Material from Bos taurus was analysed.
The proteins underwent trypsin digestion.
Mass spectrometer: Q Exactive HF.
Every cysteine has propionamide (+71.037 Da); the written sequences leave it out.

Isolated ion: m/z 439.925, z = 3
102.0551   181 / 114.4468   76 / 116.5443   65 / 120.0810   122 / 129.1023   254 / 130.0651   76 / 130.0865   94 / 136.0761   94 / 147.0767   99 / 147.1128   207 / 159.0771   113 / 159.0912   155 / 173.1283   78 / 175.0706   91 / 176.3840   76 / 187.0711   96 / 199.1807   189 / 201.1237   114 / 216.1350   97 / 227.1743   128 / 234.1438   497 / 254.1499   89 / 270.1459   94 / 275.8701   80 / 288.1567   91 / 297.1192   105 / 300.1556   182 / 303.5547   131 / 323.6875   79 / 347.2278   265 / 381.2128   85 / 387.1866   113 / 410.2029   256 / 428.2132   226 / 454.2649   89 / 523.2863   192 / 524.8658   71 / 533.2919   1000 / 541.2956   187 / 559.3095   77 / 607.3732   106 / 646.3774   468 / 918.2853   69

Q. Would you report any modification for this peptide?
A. None.

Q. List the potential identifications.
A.
1) SSLLSALLGELSK | 99%

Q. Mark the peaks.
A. 533.2919 = y5 | 234.1438 = y2 | 646.3774 = y6 | 347.2278 = y3 | 129.1023 = y1-H2O | 147.1128 = y1 | 199.1807 = internal-LL-CO | 541.2956 = b6-H2O | 300.1556 = internal-LGE | 102.0551 = imm(E) | 227.1743 = internal-LL | 201.1237 = internal-SL | 159.0771 = internal-SA | 387.1866 = internal-GELS | 147.0767 = a2 | 216.1350 = y2-H2O | 187.0711 = internal-GE | 270.1459 = b3-H2O | 130.0865 = y1-NH3 | 288.1567 = b3 | 175.0706 = b2 | 323.6875 = y6^2 | 173.1283 = internal-SL-CO | 559.3095 = b6

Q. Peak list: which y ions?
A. y1, y2, y3, y5 and y6.

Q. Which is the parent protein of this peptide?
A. ATP-binding cassette sub-family C member 6 (ABCC6, G5E626), residues 671 to 683.

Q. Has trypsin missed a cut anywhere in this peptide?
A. None present.

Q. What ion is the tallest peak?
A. Peak at m/z 533.2919, assigned y5: the last 5 residues (GELSK), charge 1+.